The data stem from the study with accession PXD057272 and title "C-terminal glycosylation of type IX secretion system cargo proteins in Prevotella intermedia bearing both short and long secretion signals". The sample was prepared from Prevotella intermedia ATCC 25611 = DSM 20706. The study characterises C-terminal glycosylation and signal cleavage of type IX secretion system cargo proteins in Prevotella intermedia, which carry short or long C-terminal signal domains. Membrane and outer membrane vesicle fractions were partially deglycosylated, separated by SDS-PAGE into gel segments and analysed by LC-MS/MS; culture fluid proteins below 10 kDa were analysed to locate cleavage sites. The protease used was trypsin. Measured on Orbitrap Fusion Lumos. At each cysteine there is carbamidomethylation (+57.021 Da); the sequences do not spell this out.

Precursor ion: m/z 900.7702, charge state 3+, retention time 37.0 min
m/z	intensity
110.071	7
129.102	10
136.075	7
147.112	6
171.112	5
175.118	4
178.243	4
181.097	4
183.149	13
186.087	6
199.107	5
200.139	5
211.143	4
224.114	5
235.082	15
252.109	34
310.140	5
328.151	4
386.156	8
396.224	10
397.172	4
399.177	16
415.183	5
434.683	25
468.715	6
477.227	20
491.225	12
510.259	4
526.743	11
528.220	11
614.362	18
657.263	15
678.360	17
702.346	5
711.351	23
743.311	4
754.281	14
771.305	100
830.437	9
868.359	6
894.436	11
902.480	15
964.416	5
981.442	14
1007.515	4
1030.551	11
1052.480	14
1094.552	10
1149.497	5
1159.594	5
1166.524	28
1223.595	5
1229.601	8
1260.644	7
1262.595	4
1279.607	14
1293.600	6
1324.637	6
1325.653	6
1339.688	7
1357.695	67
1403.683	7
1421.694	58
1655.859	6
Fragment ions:
y1 +K: 147.112
y5: 678.360
y7 +TD: 894.436
y8 +I: 1007.515
y9 +S: 1094.552
y10 +E: 1223.595
y11 +T: 1324.637
y12 +P: 1421.694
y12^2: 711.351
b2 +NH: 252.109
b3 +F: 399.177
b4 +E: 528.220
b5 +E: 657.263
b6 +N: 771.305
b6^2: 386.156
b7 +P: 868.359
b7^2: 434.683
b8 +I: 981.442
b8^2: 491.225
b9 +A: 1052.480
b9^2: 526.743
b10 +N: 1166.524
b11 +I: 1279.607
y1-18: 129.102
y5-64: 614.362
y7-64: 830.437
y9-64: 1030.551
y10-64: 1159.594
y11-64: 1260.644
y12-64: 1357.695
y12-18: 1403.683
y12-18^2: 702.346
y15-64: 1655.859
b2-17: 235.082
b6-17: 754.281
b8-17: 964.416
b10-17: 1149.497
a2: 224.114
a6: 743.311
internal PT-28: 171.112
internal PT-18: 181.097
internal PI-28: 183.149
internal AN: 186.087
internal PT: 199.107
internal PI: 211.143
internal PTE-18: 310.140
internal PTE: 328.151
internal NPIA: 396.224
internal PTES: 415.183
imm. H: 110.071
Matches:
1. NHFEENPIANIPTESITDM(+15.99)RVEK (99%)
Modifications: oxidation on M19; Molecular formula: C115H182N32O41S; Calculated mass: 2699.2861 Da; Mass error: +1.0 ppm; Backbone bonds with an ion: 17 of 22; Observed mass: 2699.289 Da; Order taken from the database: N1-H2, T17-D18, M19-E22